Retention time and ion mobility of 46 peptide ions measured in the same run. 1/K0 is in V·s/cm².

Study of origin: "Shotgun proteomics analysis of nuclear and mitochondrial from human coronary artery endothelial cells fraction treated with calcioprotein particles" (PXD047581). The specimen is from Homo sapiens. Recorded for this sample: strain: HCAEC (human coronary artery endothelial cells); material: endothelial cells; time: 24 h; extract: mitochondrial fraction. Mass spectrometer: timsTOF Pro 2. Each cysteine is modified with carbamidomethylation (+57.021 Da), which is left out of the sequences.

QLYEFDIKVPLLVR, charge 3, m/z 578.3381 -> 1/K0 0.910, RT 47.4 min
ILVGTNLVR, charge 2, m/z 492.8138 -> 1/K0 0.846, RT 25.5 min
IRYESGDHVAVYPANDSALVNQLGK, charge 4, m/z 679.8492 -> 1/K0 1.004, RT 29.3 min
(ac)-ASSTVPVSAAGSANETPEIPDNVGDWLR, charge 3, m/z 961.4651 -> 1/K0 1.099, RT 49.9 min
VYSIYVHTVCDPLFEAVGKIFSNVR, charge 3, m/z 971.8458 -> 1/K0 1.206, RT 51.7 min
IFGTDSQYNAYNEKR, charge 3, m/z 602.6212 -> 1/K0 0.867, RT 16.4 min
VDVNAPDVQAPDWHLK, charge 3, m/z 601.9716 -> 1/K0 0.860, RT 31.5 min
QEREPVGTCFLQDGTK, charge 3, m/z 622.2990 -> 1/K0 0.824, RT 19.9 min
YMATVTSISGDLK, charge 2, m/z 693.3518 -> 1/K0 0.982, RT 28.8 min
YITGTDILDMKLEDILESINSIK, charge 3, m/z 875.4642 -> 1/K0 1.010, RT 53.4 min
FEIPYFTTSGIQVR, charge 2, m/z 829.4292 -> 1/K0 1.071, RT 46.6 min
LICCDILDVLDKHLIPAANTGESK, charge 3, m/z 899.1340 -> 1/K0 1.075, RT 47.8 min
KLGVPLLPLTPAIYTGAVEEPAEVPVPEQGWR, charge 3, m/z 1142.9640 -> 1/K0 1.103, RT 51.1 min
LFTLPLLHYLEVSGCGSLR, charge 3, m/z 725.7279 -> 1/K0 0.927, RT 51.5 min
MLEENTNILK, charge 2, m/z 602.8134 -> 1/K0 0.927, RT 22.5 min
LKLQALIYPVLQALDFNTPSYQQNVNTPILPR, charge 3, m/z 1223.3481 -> 1/K0 1.160, RT 53.2 min
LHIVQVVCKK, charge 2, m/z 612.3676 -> 1/K0 0.954, RT 11.6 min
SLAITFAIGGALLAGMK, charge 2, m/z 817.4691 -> 1/K0 1.184, RT 52.4 min
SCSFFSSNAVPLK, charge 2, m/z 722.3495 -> 1/K0 0.998, RT 32.4 min
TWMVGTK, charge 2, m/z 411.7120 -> 1/K0 0.749, RT 15.7 min
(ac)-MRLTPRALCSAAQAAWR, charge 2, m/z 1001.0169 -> 1/K0 1.267, RT 37.8 min
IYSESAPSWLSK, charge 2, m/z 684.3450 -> 1/K0 0.965, RT 27.1 min
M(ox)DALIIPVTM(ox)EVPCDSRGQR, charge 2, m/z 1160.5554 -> 1/K0 1.318, RT 43.0 min
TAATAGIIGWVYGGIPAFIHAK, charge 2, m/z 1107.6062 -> 1/K0 1.354, RT 51.2 min
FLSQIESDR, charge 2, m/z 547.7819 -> 1/K0 0.884, RT 17.8 min
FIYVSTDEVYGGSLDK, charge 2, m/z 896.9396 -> 1/K0 1.104, RT 38.7 min
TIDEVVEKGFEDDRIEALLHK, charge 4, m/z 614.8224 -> 1/K0 0.864, RT 39.9 min
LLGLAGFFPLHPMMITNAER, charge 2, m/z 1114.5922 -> 1/K0 1.283, RT 51.3 min
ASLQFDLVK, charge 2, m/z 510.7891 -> 1/K0 0.834, RT 31.1 min
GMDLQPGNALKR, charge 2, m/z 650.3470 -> 1/K0 1.001, RT 16.8 min
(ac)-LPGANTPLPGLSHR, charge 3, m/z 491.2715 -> 1/K0 0.794, RT 11.3 min
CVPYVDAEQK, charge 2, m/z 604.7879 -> 1/K0 0.915, RT 15.3 min
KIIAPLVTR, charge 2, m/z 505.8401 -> 1/K0 0.869, RT 16.9 min
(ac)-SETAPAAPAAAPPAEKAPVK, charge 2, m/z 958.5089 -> 1/K0 1.136, RT 19.2 min
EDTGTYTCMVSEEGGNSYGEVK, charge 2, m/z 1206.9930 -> 1/K0 1.223, RT 25.5 min
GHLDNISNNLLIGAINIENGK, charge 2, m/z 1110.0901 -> 1/K0 1.241, RT 42.7 min
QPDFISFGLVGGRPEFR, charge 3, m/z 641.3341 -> 1/K0 0.931, RT 43.0 min
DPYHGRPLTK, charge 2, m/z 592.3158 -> 1/K0 0.904, RT 7.7 min
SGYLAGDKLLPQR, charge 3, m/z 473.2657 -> 1/K0 0.775, RT 22.3 min
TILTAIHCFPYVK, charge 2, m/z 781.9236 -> 1/K0 1.111, RT 37.0 min
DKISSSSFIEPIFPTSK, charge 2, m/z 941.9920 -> 1/K0 1.122, RT 38.6 min
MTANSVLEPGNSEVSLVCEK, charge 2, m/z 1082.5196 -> 1/K0 1.202, RT 33.7 min
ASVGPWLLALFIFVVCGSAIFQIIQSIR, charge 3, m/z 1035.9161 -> 1/K0 1.223, RT 54.9 min
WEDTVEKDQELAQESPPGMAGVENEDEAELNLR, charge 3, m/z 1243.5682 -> 1/K0 1.133, RT 38.2 min
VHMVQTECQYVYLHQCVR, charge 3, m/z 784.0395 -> 1/K0 1.000, RT 21.0 min
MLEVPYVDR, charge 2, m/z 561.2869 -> 1/K0 0.884, RT 30.1 min